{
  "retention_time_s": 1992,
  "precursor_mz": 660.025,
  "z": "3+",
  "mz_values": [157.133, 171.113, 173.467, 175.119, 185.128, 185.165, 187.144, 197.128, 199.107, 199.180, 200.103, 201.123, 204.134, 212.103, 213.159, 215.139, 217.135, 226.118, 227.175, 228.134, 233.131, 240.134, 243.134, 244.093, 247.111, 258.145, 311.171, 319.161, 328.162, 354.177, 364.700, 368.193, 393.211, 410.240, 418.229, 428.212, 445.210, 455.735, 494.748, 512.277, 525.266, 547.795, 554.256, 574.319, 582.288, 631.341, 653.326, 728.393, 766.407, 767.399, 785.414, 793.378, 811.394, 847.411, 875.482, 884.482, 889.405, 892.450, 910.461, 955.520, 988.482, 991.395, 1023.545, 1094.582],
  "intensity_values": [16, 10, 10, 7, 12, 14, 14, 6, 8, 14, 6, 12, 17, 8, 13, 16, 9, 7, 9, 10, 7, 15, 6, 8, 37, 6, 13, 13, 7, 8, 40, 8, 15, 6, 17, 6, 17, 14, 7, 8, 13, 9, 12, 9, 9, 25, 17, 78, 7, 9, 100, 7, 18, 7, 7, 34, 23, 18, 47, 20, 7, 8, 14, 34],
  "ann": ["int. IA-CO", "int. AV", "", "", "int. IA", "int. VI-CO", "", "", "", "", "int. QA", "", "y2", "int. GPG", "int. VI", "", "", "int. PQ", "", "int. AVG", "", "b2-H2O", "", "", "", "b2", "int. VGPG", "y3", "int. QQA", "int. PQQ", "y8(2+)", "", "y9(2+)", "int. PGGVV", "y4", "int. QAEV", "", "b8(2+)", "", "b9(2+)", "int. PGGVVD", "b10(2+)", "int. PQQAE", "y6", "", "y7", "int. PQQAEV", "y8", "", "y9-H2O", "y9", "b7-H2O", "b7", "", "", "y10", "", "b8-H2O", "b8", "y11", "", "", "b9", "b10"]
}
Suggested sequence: EKPQQAEVIAVGPGGVVDGK
Certainty: very high, 99%
Molecular formula: C86H144N24O29
Calculated mass: 1977.0531 Da
Explained intensity: 74%
Bond coverage: 12 of 19
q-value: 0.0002
Precursor neutral mass: 1977.053 Da
Order not shown by the fragments: E1-K2, P3-E7, G15-V16, G19-K20

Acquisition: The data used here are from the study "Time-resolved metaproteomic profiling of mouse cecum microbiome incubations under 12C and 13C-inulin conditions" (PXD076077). Mouse cecal microbial communities were incubated anaerobically in diluted medium with inulin, either unlabeled or uniformly 13C-labeled, to trace substrate assimilation into proteins by proteomic stable isotope probing. Samples were taken over a 24-hour time course (0–24 h) with biological replicates and analysed by label-free metaproteomics. The digestion used trypsin. Data were collected with HCD fragmentation on Orbitrap Fusion.